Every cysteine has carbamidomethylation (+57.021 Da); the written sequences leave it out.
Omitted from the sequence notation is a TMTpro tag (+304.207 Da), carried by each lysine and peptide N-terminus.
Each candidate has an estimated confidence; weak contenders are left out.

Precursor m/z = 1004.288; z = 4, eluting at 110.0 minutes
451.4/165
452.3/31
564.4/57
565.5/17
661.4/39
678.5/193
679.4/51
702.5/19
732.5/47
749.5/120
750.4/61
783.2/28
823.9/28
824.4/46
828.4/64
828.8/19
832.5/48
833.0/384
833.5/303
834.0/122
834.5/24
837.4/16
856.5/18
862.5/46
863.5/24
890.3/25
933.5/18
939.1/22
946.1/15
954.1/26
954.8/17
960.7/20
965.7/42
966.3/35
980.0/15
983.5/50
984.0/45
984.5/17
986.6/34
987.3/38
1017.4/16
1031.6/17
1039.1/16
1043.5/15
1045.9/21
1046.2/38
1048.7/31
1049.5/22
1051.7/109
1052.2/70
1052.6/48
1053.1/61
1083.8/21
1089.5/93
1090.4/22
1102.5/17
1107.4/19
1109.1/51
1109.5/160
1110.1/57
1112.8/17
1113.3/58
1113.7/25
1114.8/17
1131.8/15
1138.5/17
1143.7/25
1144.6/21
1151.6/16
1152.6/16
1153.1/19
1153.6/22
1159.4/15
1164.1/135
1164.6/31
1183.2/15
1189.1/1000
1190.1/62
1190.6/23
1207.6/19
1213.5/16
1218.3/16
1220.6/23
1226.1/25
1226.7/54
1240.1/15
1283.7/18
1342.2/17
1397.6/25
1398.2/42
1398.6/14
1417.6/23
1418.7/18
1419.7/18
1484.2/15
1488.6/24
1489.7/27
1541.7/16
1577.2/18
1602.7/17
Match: KEPVGDDESVPENVLSFDDLTADALANLK
Estimated confidence: 99%
Modified residues: only the fixed ones; Chemical formula: C158[13C]21H288N36[15N]6O60; Calculated mass: 4013.1303 Da; Cleavages seen: 9 of 28; From protein: Serine--tRNA ligase, cytoplasmic (SARS1, P49591); Observed mass: 4013.123 Da; Order not shown by the fragments: K1-V10, P11-L15, S16-F17, D18-A22, D23-A24
Assignments: 451.4 is y(1), 564.4 is y(2), 678.5 is y(3), 749.5 is y(4), 862.5 is y(5), 1048.7 is y(7), 833.0 is b(10) 2+, 1109.5 is b(15) 2+, 1226.1 is b(17) 2+, 661.4 is y(3)-NH3, 732.5 is y(4)-NH3, 452.3 is y(1) isotope, 565.5 is y(2) isotope, 679.4 is y(3) isotope, 750.4 is y(4) isotope, 863.5 is y(5) isotope, 1049.5 is y(7) isotope

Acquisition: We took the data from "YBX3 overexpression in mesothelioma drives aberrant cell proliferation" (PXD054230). The origin of the sample is Homo sapiens. The study examines changes in RNA-binding proteins in malignant pleural mesothelioma using orthogonal organic phase separation (OOPS). Interfaces (RNA-bound proteins) and inputs (total proteome) of three patient-derived mesothelioma cell lines and healthy primary control cells grown under standard conditions were TMT-multiplexed and analysed, with each deposited result covering all cell lines. Recorded for this sample: material: cultured cells; mixed conditions: mesothelioma patient-derived cell lines 7T, 8T, 13T and healthy primary control cells. The proteins had been digested by trypsin. For these measurements the instrument was Orbitrap Fusion Lumos and fragmentation was done by CID. The fragment scans are low resolution (about ±0.5 m/z).